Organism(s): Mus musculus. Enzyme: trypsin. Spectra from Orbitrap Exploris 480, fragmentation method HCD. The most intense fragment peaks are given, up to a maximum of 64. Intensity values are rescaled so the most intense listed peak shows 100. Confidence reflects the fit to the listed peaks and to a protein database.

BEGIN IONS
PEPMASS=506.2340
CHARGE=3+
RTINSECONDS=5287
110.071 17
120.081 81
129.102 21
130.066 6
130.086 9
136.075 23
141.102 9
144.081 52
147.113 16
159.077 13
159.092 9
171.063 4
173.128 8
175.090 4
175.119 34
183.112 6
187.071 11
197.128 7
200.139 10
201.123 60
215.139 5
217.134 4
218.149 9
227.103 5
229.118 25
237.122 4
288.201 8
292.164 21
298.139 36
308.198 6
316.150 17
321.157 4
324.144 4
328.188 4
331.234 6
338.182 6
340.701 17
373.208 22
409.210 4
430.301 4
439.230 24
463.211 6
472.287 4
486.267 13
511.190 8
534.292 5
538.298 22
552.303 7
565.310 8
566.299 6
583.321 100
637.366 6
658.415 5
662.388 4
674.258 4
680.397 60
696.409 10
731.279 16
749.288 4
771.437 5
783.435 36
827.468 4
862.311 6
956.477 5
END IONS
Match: EDFHYGMVVTYR
How sure: very high, 99%
Next best: none close
PTMs: none
Chemical formula: C69H97N17O20S
Precursor mass error: -1.0 ppm
From protein: Complement component receptor 1-like protein (Cr1l, Q64735)
Species: Mus musculus
Observed mass: 1515.680 Da
Peak annotations: {"imm(F)": 120.081, "y1": 175.119, "y3": 439.230, "imm(Y)": 136.075, "y4": 538.298, "imm(H)": 110.071, "b6-H2O": 731.279, "b4-H2O": 511.190, "b7-H2O": 862.311, "y2": 338.182, "y5": 637.366, "y2-NH3": 321.157, "b6": 749.288, "b5-H2O": 674.258}